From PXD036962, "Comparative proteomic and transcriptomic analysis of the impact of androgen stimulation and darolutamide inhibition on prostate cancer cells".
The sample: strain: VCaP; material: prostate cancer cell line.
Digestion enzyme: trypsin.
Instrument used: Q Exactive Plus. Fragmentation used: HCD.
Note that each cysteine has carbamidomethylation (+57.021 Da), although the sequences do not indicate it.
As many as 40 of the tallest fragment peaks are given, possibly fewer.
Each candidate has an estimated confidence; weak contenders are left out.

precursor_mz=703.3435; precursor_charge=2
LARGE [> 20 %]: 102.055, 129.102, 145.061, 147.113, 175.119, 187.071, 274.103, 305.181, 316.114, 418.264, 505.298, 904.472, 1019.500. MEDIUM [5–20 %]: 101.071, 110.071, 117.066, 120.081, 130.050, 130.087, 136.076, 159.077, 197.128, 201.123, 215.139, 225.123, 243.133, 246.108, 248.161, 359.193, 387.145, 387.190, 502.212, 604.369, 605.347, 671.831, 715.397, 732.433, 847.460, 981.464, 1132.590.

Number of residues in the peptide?
It has 14 residues.

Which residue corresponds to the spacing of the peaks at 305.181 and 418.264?
The difference is 113.083, which corresponds to leucine or isoleucine (L/I), residue mass 113.084.

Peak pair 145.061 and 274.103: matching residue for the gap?
Peak-to-peak difference 129.042; matches glutamate (E), residue mass 129.043.

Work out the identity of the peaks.
y1 +K (147.113), y2 +T (248.161), y3 +G (305.181), y4 +L (418.264), y5 +S (505.298), y6 +V (604.369), y7 +Q (732.433), y8 +D (847.460), y9 +G (904.472), y10 +N[Deamidated] (1019.500), y11 +L (1132.590), b2 +SG (145.061), b3 +E (274.103), b4 +L (387.190), b5 +N[Deamidated] (502.212), y1-H2O (129.102), y1-NH3 (130.087), y7-NH3 (715.397), a2 (117.066), a3 (246.108), a4 (359.193), int. GT (159.077), int. GE (187.071), int. SL (201.123), int. EL-CO (215.139), int. EL-H2O (225.123), int. EL (243.133), immonium Q (101.071), immonium E (102.055)

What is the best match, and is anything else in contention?
SGELN[Deamidated]GDQVSLGTK
Conf.: confident, 99%

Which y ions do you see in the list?
y1, y2, y3, y4, y5, y6, y7, y8, y9, y10 and y11.